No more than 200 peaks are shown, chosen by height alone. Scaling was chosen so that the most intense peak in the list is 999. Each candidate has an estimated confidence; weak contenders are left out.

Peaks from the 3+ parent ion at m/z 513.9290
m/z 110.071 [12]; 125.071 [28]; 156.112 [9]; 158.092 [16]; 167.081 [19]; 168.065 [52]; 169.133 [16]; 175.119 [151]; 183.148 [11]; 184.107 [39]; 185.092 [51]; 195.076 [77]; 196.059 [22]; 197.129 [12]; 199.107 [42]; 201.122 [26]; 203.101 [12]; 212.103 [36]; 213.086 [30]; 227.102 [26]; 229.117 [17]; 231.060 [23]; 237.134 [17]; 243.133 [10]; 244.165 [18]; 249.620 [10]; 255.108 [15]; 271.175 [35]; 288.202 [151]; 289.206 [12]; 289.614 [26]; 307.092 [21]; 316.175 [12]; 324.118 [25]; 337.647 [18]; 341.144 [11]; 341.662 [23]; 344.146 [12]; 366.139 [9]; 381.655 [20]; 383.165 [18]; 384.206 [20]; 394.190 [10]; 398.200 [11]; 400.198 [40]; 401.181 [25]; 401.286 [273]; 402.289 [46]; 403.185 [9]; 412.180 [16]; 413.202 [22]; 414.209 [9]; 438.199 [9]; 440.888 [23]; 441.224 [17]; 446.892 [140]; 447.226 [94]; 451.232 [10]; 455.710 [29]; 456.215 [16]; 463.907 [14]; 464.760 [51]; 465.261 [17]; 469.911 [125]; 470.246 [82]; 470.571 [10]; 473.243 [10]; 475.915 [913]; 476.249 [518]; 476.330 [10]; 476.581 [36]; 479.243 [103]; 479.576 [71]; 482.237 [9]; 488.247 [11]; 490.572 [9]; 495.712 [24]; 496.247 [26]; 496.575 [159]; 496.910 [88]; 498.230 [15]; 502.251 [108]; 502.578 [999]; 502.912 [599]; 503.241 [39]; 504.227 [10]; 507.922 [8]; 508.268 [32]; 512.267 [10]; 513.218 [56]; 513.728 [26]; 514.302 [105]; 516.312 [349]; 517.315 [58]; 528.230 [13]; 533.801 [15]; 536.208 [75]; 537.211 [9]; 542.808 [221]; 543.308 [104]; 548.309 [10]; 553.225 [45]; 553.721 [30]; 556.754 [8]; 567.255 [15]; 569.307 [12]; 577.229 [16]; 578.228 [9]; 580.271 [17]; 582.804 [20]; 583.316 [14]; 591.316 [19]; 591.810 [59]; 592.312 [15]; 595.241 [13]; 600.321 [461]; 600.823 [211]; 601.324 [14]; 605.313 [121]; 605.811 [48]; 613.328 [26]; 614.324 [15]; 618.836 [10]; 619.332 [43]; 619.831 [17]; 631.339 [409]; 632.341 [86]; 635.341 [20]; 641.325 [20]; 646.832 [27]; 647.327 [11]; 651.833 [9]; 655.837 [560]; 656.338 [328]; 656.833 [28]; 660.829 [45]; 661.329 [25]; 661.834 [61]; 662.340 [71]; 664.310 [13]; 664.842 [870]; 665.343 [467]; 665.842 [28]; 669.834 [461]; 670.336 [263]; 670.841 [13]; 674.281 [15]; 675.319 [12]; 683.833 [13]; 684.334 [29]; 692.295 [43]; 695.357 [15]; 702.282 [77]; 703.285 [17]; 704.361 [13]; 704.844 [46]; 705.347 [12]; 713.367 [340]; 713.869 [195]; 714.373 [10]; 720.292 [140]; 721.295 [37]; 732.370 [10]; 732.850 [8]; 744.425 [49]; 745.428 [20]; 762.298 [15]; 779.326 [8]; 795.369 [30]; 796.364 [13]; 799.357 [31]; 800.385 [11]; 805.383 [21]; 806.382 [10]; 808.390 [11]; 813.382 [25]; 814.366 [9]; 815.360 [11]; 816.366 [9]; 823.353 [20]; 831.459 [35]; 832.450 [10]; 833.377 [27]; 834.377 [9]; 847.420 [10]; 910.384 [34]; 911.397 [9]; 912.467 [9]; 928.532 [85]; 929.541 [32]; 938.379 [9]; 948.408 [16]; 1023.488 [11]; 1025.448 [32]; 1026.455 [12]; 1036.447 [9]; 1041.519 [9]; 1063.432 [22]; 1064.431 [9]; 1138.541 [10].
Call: NPEDRPSLDDIIR
Confidence in the match: near certain
Mods: none | Error: -2.4 ppm | Matched intensity: 56% | Measured neutral mass: 1538.765 Da | Order taken from the database: none
Assigned peaks:
* 158.09 = y1-17
* 167.08 = int PS-18
* 175.12 = y1
* 184.11 = a2
* 185.09 = int PS
* 195.08 = b2-17
* 199.11 = int PE-28
* 201.12 = int SL
* 212.10 = b2
* 227.10 = int PE
* 229.12 = int LD
* 231.06 = int DD
* 271.18 = y2-17
* 288.20 = y2
* 289.21 = y2 13C
* 316.18 = y5^2
* 324.12 = b3-17
* 341.14 = b3
* 344.15 = int LDD
* 401.29 = y3
* 402.29 = y3 13C
* 413.20 = int PSLD
* 414.21 = int PSLD 13C
* 456.22 = int DRPS
* 464.76 = y8^2
* 465.26 = y8^2 13C
* 475.92 = y12^3
* 476.25 = y12^3 13C
* 476.58 = y12^3 13C2
* 498.23 = int PEDR
* 504.23 = b9-17^2
* 507.92 = p-18^3
* 516.31 = y4
* 517.32 = y4 13C
* 528.23 = int PSLDD
* 533.80 = y9-18^2
* 542.81 = y9^2
* 543.31 = y9^2 13C
* 591.32 = y10-18^2
* 591.81 = y10-17^2
* 592.31 = y10-17^2 13C
* 595.24 = b5-17
* 600.32 = y10^2
* 600.82 = y10^2 13C
* 601.32 = y10^2 13C2
* 613.33 = y5-18
* 631.34 = y5
* 632.34 = y5 13C
* 655.84 = y11-18^2
* 656.34 = y11-18^2 13C
* 664.84 = y11^2
* 665.34 = y11^2 13C
* 665.84 = y11^2 13C2
* 692.30 = b6-17
* 704.36 = y12-18^2
* 713.37 = y12^2
* 713.87 = y12^2 13C
* 714.37 = y12^2 13C2
* 744.43 = y6
* 745.43 = y6 13C
* 779.33 = b7-17
* 831.46 = y7

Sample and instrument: Fragmentation method: HCD. Sample: chemically synthesised peptides.